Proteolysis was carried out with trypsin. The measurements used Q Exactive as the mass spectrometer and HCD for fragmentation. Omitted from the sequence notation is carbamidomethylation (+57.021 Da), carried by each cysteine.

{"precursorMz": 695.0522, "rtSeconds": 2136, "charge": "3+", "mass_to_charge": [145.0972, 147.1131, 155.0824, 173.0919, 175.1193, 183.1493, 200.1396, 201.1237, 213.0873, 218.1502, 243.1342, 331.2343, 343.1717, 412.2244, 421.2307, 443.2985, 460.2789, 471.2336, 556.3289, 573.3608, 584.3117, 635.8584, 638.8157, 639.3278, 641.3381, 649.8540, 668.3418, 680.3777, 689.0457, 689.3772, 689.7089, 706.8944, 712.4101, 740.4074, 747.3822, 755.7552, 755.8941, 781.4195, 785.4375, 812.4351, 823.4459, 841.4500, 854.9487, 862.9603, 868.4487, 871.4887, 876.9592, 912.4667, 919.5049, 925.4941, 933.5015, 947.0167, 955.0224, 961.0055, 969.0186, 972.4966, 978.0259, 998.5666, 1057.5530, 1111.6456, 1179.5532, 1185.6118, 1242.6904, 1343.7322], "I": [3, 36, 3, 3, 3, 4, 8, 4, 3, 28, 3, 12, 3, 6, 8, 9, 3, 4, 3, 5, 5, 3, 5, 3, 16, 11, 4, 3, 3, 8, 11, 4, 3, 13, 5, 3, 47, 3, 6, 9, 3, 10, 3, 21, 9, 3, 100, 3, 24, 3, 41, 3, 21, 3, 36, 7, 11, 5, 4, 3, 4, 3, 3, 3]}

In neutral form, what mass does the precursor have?
2082.135 Da, which is the difference m/z − 1.00728 multiplied by 3.

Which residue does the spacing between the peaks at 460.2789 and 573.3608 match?
For a gap of 113.0819, the match is leucine or isoleucine (L/I), with residue mass 113.0841.

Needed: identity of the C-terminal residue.
K = lysine.

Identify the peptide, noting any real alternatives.
- RGEAGLGVTMLGRPDIELAK, probability 99%

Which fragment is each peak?
147.11 y1, 218.15 y2, 331.23 y3, 460.28 y4, 573.36 y5, 785.44 y7, 998.57 y9, 1111.65 y10, 556.33 y10²⁺, 1242.69 y11, 1343.73 y12, 343.17 b3, 471.23 b5, 584.31 b6, 641.34 b7, 740.41 b8, 841.45 b9, 421.23 b9²⁺, 972.50 b10, 649.85 b13²⁺, 755.89 b15²⁺, 812.44 b16²⁺, 876.96 b17²⁺, 933.50 b18²⁺, 969.02 b19²⁺, 200.14 y2-H2O, 201.12 y2-NH3, 955.02 y19-H2O²⁺, 823.45 b9-H2O, 412.22 b9-H2O²⁺, 747.38 b15-NH3²⁺, 868.45 b17-NH3²⁺, 712.41 a8, 689.05 precursor-H2O³⁺, 689.38 precursor-NH3³⁺, 213.09 int PD, 243.13 int IE, 689.71 precursor-NH3³⁺ M+1

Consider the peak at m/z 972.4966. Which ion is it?
m/z: 972.4966 | Ion: b10 | Description: the first 10 residues (RGEAGLGVTM), charge 1+

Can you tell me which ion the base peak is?
The peak at m/z 876.9592 belongs to b17²⁺, i.e. the first 17 residues (RGEAGLGVTMLGRPDIE), charge 2+.